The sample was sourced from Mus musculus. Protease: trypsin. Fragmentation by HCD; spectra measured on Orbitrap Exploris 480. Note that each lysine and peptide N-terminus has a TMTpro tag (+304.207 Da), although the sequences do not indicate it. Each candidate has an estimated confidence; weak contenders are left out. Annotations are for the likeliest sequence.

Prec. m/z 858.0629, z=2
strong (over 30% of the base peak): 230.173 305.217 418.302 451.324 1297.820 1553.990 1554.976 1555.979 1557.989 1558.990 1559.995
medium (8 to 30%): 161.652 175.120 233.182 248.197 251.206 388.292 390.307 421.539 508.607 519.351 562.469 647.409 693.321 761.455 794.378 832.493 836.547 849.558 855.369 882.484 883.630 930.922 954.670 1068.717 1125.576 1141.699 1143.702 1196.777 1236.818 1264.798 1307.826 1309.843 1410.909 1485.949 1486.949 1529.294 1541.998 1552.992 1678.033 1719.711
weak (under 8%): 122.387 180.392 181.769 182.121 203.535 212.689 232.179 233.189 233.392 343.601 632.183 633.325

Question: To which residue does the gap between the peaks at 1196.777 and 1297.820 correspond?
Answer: Observed difference: 101.043. Matching residue: threonine (T). Residue mass: 101.048.

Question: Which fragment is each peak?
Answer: 451.324 y1, 883.630 y2, 954.670 y3, 1068.717 y4, 1196.777 y6, 1297.820 y7, 418.302 b1, 519.351 b2, 647.409 b4, 761.455 b5, 832.493 b6, 1264.798 b7, 390.307 a1, 305.217 cleaved tag

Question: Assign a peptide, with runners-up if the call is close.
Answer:
1. ITGANAKK | almost certain, 99%